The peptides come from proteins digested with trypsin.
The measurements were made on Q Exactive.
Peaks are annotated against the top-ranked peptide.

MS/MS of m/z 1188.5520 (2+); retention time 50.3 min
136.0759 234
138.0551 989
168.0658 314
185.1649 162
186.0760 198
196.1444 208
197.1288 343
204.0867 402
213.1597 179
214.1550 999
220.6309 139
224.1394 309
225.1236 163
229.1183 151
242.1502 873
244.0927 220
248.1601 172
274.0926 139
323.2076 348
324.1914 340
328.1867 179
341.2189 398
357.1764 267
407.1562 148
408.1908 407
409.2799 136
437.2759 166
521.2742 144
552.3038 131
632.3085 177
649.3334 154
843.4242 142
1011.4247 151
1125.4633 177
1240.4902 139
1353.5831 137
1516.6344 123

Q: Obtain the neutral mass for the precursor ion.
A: Using (m/z − 1.00728) × 2, the mass is 2375.089 Da.

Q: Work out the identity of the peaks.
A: 136.0759 imm(Y) | 185.1649 int(IV-CO) | 213.1597 int(IV) | 214.1550 a2 | 224.1394 b2-H2O | 225.1236 b2-NH3 | 229.1183 int(ID) | 242.1502 b2 | 244.0927 int(DQ) | 248.1601 y2 | 323.2076 b3-H2O | 324.1914 b3-NH3 | 328.1867 int(VID) | 341.2189 b3 | 357.1764 int(IDQ) | 407.1562 int(DQY) | 408.1908 y3 | 437.2759 b4-NH3 | 521.2742 y4 | 552.3038 b5-NH3 | 632.3085 y5-NH3 | 649.3334 y5 | 843.4242 b7-NH3 | 1011.4247 y8 | 1125.4633 y9 | 1240.4902 y10 | 1353.5831 y11 | 1516.6344 y12

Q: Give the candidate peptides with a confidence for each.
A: QIVIDQYYLDNSC[Carbamidomethyl]DQLC[Carbamidomethyl]TK
Confidence: confident, 99%

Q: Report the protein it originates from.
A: Complement component C6 (C6, A0A5F5PZ48), residues 69 to 87.

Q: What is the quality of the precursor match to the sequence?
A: Expected m/z 1188.5460; deviation +5.1 ppm.

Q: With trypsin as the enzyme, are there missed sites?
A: None present.

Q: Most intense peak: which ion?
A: The signal at m/z 214.1550 is annotated a2: the first 2 residues (QI), charge 1+, minus CO.